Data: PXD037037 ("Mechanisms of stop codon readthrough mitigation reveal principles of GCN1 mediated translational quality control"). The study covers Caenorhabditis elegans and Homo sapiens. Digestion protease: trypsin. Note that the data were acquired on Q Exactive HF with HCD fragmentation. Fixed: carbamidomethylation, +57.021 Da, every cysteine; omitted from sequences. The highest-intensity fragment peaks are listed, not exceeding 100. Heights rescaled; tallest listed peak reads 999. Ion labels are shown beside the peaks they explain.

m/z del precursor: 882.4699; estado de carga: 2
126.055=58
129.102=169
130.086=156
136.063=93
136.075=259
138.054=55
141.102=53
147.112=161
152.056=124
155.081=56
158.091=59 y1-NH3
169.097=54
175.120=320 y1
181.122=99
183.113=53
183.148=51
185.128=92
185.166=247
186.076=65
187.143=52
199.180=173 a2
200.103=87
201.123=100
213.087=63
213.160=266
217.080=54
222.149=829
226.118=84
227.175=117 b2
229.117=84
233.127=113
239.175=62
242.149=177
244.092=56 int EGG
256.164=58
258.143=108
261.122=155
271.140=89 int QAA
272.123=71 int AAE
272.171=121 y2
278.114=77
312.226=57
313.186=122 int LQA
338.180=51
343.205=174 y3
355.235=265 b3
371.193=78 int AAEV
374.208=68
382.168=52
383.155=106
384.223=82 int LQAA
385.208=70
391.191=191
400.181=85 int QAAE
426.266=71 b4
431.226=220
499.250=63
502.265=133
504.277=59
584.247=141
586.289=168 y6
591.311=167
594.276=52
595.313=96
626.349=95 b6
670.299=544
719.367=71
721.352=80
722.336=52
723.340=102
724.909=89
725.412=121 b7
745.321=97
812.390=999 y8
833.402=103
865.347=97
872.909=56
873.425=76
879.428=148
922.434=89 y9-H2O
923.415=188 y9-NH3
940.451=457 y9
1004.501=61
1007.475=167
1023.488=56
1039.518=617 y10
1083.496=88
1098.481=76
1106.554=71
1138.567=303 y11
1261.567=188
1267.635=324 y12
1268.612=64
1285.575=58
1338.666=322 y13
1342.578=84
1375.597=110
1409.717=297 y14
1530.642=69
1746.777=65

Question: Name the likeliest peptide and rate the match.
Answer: ILQAAEVVQPEGGEAPR
Confidence in the match: high, 99%
Close rivals: -

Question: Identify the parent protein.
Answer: UBX domain-containing protein 2 (ubxn-2, Q9N2W5, Caenorhabditis elegans), residues 65 to 81.

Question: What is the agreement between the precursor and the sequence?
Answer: The calculated m/z equals 882.4680; accordingly, the error equals +2.2 ppm.

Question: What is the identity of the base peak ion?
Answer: The signal at m/z 812.390 corresponds to y8, namely the last 8 residues (PEGGEAPR), charge 1+.

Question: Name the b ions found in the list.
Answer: b2, b3, b4, b6 and b7.